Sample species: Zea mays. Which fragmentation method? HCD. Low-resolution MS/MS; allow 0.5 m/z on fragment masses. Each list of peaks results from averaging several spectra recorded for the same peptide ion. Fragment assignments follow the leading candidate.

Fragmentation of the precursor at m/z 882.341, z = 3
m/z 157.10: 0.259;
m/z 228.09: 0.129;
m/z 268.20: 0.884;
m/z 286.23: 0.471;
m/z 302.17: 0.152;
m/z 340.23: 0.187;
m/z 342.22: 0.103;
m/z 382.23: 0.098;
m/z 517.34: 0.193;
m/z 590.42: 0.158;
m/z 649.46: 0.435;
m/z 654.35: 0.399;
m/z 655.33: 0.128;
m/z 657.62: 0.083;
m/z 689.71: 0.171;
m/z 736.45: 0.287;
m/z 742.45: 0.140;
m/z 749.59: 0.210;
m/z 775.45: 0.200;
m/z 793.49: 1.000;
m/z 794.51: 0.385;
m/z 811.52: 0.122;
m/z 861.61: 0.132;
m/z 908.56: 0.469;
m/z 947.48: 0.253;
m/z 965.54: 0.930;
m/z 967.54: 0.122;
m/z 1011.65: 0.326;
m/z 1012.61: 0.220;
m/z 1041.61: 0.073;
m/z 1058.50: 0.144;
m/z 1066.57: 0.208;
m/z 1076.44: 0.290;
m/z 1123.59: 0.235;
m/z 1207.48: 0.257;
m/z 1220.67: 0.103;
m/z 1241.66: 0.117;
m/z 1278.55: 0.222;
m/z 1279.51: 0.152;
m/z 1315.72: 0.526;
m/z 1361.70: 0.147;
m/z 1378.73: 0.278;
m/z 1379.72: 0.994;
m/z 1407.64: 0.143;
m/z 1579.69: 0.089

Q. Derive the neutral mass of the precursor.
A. 2644.001 Da, i.e. (m/z − 1.00728) × 3.

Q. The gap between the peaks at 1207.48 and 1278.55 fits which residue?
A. The distance between the peaks is 71.07, which fits the residue mass of alanine (A), 71.04.

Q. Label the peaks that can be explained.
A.
302.17: b3
340.23: b6(2+)
649.46: y5
736.45: y6
775.45: y7-H2O
793.49: y7
794.51: y7 13C
908.56: y8
947.48: b8 or y9-H2O
965.54: y9
1058.50: b9-H2O
1066.57: y10
1076.44: b9
1123.59: y11
1207.48: b10
1278.55: b11
1279.51: b11 13C
1407.64: b12
1579.69: b14

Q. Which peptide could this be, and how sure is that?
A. {"DGEDDFMHEMAEDGTGDGSTMEIR": "99%"}

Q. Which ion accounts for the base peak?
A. The peak at m/z 793.49 belongs to y7, i.e. the last 7 residues (GSTMEIR), charge 1+.